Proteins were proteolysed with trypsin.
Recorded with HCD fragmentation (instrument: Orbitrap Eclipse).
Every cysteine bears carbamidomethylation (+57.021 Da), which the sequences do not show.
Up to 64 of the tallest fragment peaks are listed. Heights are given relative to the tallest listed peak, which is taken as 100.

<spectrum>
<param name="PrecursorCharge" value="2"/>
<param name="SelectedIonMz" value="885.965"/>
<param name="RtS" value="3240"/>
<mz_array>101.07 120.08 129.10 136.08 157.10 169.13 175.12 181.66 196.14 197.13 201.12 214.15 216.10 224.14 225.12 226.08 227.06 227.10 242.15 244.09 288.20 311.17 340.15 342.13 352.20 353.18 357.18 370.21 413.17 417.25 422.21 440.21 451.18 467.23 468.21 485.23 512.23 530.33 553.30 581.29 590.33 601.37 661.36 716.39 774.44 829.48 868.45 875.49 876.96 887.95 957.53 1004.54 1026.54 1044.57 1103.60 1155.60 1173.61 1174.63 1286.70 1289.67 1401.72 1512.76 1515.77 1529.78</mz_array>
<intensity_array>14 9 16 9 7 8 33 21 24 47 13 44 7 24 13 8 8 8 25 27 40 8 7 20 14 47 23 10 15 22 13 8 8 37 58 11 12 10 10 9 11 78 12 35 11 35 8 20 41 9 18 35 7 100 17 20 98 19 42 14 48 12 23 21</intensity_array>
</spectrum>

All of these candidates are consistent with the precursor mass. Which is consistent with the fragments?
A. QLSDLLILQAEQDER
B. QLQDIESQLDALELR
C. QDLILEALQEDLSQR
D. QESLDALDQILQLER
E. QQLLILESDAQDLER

B (QLQDIESQLDALELR). The counts of b and y ions that match are 3 for A, 16 for B, 3 for C, 2 for D and 4 for E.

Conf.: 0.99
Labelled peaks: 101.07 = a1, 175.12 = y1, 214.15 = a2, 216.10 = SQ internal, 224.14 = b2-H2O, 225.12 = b2-NH3, 242.15 = b2, 244.09 = QD internal, 288.20 = y2, 352.20 = b3-H2O, 353.18 = b3-NH3, 357.18 = LQD internal, 370.21 = b3, 417.25 = y3, 467.23 = b4-H2O, 468.21 = b4-NH3, 485.23 = b4, 530.33 = y4, 581.29 = b5-NH3, 601.37 = y5, 716.39 = y6, 829.48 = y7, 876.96 = parent-H2O(2+), 957.53 = y8, 1044.57 = y9, 1155.60 = y10-H2O, 1173.61 = y10, 1286.70 = y11, 1401.72 = y12, 1512.76 = y13-NH3, 1529.78 = y13
Likely interfering peptide: GVVPEDAVETLAGSLGTR (2+, m/z 885.97): 157.10 = b2, 590.33 = y6, 661.36 = y7, 774.44 = y8, 875.49 = y9, 1004.54 = y10, 1103.60 = y11, 1289.67 = y13, 1515.77 = y15